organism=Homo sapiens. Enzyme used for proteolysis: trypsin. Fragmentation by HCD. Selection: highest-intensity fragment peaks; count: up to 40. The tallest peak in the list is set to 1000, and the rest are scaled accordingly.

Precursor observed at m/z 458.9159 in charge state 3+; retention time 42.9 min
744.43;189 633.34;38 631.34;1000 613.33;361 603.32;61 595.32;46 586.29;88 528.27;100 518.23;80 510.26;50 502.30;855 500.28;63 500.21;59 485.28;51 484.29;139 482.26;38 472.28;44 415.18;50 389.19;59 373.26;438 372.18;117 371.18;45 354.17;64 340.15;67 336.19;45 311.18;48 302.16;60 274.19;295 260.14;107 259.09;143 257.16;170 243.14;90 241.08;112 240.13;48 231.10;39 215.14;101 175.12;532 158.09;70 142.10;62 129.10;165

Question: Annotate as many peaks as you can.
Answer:
175.12  y1 +R
274.19  y2 +V
373.26  y3 +V
502.30  y4 +E
631.34  y5 +E
744.43  y6 +L
260.14  b2 +MK
389.19  b3 +Q(+0.98)
518.23  b4 +E
158.09  y1-NH3
257.16  y2-NH3
484.29  y4-H2O
485.28  y4-NH3
243.14  y4-NH3++
613.33  y5-H2O
371.18  b3-H2O
231.10  internal Q(+0.98)E-CO
241.08  internal Q(+0.98)E-H2O
259.09  internal Q(+0.98)E
354.17  internal Q(+0.98)EI-H2O
372.18  internal Q(+0.98)EI

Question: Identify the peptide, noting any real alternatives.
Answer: MKQ(+0.98)EILEEVVR
Estimated confidence: 99%
Close rivals: -

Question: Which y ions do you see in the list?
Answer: y1, y2, y3, y4, y5 and y6.

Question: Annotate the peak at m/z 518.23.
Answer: The peak at m/z 518.23 is assigned to b4, which represents the first 4 residues (MKQE), charge 1+.

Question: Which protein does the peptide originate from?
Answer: Ena/VASP-like protein (EVL, Q9UI08), residues 383 to 393.

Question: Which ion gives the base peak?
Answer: m/z 631.34 is identified as y5, representing the last 5 residues (EEVVR), charge 1+.